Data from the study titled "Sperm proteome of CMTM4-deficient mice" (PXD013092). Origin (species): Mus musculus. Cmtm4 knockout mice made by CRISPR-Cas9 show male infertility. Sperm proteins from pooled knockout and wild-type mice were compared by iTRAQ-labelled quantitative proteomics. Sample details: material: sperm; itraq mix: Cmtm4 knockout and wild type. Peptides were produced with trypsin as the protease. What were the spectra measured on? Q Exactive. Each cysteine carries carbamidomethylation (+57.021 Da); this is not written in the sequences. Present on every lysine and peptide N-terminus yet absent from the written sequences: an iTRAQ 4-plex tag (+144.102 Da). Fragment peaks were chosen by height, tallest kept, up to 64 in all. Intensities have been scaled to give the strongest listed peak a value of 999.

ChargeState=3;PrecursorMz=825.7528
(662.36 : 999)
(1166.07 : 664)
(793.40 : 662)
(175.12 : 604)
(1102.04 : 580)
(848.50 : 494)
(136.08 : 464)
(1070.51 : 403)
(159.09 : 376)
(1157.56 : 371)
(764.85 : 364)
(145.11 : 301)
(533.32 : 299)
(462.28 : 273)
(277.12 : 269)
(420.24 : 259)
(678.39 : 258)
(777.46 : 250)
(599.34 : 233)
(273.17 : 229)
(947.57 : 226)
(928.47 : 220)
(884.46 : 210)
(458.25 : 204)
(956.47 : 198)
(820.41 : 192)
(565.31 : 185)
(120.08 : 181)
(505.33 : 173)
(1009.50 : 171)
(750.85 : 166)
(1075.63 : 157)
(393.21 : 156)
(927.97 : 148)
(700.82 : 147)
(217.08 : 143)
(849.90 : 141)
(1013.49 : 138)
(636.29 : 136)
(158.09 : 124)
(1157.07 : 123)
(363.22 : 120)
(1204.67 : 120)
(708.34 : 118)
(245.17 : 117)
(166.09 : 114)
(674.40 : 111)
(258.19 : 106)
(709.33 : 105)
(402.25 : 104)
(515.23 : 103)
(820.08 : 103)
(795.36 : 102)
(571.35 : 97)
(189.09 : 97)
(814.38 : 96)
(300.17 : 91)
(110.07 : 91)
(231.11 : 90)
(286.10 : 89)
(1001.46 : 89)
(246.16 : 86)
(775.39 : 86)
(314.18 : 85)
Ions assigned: y1 (175.12) | y4 (402.25) | y5 (565.31) | y6 (678.39) | y7 (777.46) | y8 (848.50) | y9 (947.57) | y10 (1075.63) | y11 (1204.67) | y16^2 (884.46) | y17^2 (927.97) | y18^2 (1009.50) | y20^2 (1102.04) | b1 (273.17) | b3 (458.25) | b5 (708.34) | y1-17 (158.09) | y3-17 (314.18) | a1 (245.17) | precursor-17^3 (820.08) | imm. Y (136.08) | cleaved tag (145.11) | precursor-17^3 13C (820.41) | y17^2 13C (928.47)
Best match: QGQYSPMAIEEQVAVIYAGVR and a sodium ion in place of a proton (+21.982 Da), position not fixed by the fragments
Certainty: 0.90
Competing matches: -
Protein's organism: Mus musculus; Measured neutral mass: 2474.237 Da